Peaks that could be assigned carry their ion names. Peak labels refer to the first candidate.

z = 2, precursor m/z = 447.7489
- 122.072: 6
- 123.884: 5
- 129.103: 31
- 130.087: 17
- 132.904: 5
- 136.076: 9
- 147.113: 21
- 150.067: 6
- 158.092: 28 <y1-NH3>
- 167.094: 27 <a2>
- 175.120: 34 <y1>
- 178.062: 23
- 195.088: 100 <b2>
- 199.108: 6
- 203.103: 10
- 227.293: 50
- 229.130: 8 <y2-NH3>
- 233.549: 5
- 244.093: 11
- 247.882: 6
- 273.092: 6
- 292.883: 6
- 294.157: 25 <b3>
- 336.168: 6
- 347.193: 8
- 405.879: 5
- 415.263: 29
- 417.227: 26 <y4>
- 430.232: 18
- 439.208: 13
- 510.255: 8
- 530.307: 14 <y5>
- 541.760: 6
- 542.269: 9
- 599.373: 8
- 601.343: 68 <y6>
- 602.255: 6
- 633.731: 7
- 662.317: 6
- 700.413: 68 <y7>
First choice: GHVALGNAR
Probability: 99%
Molecular formula: C37H63N15O11
Calculated mass: 893.4831 Da
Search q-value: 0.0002
Protein match: Aminopeptidase P1 (APP1, F4JQH3)
Protein positions: 475-483
Neutral mass: 893.483 Da

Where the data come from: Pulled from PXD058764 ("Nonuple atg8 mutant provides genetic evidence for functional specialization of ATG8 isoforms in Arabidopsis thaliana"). Species sampled: Arabidopsis thaliana. Sample conditions: strain: Col-0; material: seedlings, 7-day-old; extract: streptavidin pull-down of biotinylated proteins, on-bead trypsin digest. The digest was prepared with trypsin. Measured on Orbitrap Exploris 480 (HCD).